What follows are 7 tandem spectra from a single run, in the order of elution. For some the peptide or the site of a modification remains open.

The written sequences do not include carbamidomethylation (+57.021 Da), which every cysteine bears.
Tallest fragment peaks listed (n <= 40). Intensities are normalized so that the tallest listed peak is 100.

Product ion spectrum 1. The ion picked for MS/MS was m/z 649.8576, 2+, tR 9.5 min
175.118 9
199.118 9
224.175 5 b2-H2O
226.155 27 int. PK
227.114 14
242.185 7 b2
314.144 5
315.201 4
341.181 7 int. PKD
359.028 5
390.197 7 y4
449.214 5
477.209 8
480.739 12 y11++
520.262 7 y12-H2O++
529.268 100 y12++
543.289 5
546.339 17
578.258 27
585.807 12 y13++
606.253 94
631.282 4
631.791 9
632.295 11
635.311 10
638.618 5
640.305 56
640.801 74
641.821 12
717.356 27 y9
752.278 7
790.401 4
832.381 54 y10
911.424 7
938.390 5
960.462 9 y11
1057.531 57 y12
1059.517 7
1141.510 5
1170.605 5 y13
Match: KLPKDGAGAAAGDK
Estimated probability: 0.45
Competing matches: KLPKDGGAAAAGDK (0.40)
More than one sequence is compatible with the scan.

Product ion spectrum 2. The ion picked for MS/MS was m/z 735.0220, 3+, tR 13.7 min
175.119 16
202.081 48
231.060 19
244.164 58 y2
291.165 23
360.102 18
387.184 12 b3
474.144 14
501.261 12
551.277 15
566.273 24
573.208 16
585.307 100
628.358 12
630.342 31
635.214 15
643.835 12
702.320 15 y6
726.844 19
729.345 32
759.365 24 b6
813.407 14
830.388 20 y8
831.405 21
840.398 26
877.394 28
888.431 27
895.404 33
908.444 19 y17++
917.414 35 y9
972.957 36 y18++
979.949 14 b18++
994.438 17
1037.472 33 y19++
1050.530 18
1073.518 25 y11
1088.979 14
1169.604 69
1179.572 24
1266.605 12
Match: KEESEREQLGVSAGAEEEPK picked at isotope +1
Estimated probability: 0.90
Modified residues: none; Source protein: RNA helicase (LOC104238888, A0A1U7XYS9)

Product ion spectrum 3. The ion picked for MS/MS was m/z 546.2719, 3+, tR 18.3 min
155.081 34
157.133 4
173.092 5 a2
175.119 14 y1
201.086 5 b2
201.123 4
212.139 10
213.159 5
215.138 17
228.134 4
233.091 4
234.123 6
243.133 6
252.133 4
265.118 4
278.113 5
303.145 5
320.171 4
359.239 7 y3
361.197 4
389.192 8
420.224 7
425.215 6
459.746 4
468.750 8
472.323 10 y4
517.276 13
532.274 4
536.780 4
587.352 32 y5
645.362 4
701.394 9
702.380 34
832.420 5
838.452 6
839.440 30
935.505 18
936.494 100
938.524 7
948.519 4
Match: AEQGHGANN[+0.9840]GIDIAIR
Estimated probability: 0.50
Competing matches: AEQ[+0.9840]GHGANNGIDIAIR (0.15); AEQGHGAN[+0.9840]NGIDIAIR (0.10)
Same sequence; the site is what is uncertain.

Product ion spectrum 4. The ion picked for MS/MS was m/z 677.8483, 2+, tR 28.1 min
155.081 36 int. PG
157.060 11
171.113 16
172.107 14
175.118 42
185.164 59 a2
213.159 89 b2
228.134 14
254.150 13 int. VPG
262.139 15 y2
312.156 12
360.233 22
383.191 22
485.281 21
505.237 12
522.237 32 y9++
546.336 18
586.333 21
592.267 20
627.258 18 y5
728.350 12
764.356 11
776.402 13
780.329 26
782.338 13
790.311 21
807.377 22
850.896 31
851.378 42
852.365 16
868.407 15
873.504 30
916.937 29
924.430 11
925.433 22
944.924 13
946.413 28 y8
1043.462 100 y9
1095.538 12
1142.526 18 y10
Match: IVVPGVYYSDDK
Estimated probability: 0.99
Modified residues: none; Precursor error: +0.3 ppm

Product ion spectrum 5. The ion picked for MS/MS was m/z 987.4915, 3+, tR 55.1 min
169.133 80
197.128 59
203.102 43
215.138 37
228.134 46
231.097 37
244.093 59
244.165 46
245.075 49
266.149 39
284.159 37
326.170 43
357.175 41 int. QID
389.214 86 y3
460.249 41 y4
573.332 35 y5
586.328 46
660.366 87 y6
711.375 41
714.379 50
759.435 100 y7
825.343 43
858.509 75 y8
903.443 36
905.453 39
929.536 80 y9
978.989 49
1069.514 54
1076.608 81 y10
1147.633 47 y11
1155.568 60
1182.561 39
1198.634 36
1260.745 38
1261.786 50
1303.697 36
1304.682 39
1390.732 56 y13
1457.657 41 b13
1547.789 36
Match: SASLEASQIDYYEINEAFAVVSLANQK
Estimated probability: 0.90
Modified residues: none; Precursor error: +2.6 ppm

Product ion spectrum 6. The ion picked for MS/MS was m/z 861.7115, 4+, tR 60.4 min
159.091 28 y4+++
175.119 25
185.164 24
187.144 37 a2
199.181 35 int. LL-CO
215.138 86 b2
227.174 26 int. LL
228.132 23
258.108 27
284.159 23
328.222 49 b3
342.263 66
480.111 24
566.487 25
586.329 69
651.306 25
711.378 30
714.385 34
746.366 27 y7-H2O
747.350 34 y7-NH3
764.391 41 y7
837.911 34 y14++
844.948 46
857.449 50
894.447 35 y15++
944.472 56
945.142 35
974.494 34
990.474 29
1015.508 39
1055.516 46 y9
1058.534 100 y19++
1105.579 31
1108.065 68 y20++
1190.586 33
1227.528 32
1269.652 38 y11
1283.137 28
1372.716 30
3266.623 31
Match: TLLITAPGLGQYVSGAILFEETLYQSTTDGRK picked at isotope +1
Estimated probability: 0.90
Modified residues: none

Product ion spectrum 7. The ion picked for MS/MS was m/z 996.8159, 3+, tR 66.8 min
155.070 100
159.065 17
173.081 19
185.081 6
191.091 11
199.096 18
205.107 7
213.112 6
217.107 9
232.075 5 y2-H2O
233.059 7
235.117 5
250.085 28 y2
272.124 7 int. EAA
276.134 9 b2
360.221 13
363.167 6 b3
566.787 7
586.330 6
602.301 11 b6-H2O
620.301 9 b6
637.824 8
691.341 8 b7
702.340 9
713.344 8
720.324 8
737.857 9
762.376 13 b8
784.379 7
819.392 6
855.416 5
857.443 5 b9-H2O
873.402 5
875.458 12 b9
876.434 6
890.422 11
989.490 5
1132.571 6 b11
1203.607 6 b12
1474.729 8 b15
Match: FQSSAVAALQEAAEAYLVGLFEDTNLCA
Estimated probability: 0.90
Modified residues: only the fixed ones; Precursor error: +1.2 ppm

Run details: The sample is from Nicotiana benthamiana. Sample conditions: material: leaf; treatment: vehicle (DMSO). Protease for the digest: trypsin. Fragmentation was carried out by HCD, with Q Exactive as the instrument.